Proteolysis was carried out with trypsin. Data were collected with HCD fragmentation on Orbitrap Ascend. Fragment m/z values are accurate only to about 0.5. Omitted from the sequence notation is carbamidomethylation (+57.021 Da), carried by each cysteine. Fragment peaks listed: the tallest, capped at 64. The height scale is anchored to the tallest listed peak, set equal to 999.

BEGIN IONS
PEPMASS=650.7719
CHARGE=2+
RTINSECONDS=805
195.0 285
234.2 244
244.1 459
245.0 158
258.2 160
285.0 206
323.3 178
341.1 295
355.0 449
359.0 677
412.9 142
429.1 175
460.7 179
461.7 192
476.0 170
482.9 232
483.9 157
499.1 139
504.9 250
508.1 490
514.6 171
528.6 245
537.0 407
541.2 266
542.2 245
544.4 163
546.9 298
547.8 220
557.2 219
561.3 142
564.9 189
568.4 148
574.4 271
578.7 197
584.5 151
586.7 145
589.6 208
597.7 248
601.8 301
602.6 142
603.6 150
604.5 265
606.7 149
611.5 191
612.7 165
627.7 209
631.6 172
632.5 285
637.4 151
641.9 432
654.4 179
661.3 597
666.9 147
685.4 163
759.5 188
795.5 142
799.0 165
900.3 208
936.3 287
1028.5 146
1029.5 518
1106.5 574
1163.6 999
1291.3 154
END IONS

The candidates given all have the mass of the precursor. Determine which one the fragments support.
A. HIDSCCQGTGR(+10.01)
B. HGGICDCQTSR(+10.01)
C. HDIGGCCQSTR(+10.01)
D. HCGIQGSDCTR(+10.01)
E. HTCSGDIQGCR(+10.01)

Selected: B, HGGICDCQTSR(+10.01).

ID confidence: 98%
Peak labels:
661.3	y5
936.3	y7
1106.5	y9
1163.6	y10
195.0	b2
1029.5	b9
234.2	b3-H2O
641.9	p-H2O 2+